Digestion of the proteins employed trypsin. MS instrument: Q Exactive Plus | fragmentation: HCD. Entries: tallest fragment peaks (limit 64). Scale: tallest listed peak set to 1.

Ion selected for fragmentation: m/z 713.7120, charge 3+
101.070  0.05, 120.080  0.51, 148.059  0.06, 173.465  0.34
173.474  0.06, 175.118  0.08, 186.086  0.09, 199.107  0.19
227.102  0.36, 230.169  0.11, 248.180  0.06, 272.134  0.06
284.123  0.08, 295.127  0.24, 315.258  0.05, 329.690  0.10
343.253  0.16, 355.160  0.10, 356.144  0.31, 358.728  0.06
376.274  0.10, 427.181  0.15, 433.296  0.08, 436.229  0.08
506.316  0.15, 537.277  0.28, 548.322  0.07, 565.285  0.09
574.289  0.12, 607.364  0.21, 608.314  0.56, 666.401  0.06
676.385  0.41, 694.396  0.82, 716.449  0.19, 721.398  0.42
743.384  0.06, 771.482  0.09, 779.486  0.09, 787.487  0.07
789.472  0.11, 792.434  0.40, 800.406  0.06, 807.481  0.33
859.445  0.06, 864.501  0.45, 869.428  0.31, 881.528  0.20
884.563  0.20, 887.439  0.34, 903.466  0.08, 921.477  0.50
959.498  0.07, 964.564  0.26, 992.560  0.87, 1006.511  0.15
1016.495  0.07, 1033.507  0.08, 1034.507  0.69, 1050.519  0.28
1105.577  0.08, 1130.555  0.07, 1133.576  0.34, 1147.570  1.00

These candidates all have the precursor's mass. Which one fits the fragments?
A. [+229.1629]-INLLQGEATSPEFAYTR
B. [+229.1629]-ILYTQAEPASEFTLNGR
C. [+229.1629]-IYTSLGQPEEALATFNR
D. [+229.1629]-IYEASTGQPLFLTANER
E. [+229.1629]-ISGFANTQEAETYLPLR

C, sequence [+229.1629]-IYTSLGQPEEALATFNR. Looking at matched b and y ions, we get 2 for A, 2 for B, 17 for C, 3 for D and 2 for E.

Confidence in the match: 99%
Fragment matches:
| m/z | ion |
|---|---|
| 175.12 | y1 |
| 436.23 | y3 |
| 537.28 | y4 |
| 608.31 | y5 |
| 721.40 | y6 |
| 792.43 | y7 |
| 921.48 | y8 |
| 1050.52 | y9 |
| 1147.57 | y10 |
| 574.29 | y10++ |
| 343.25 | b1 |
| 506.32 | b2 |
| 607.36 | b3 |
| 694.40 | b4 |
| 807.48 | b5 |
| 864.50 | b6 |
| 992.56 | b7 |
| 272.13 | y2-NH3 |
| 903.47 | y8-H2O |
| 1130.56 | y10-NH3 |
| 565.29 | y10-H2O++ |
| 676.39 | b4-H2O |
| 789.47 | b5-H2O |
| 315.26 | a1 |
| 666.40 | a4 |
| 779.49 | a5 |
| 964.56 | a7 |
| 186.09 | internal-GQ |
| 199.11 | internal-PE-CO |
| 227.10 | internal-PE |
| 355.16 | internal-QPE |
| 356.14 | internal-PEE |
| 427.18 | internal-PEEA |
| 101.07 | immonium Q |
| 120.08 | immonium F |
| 230.17 | whole tag |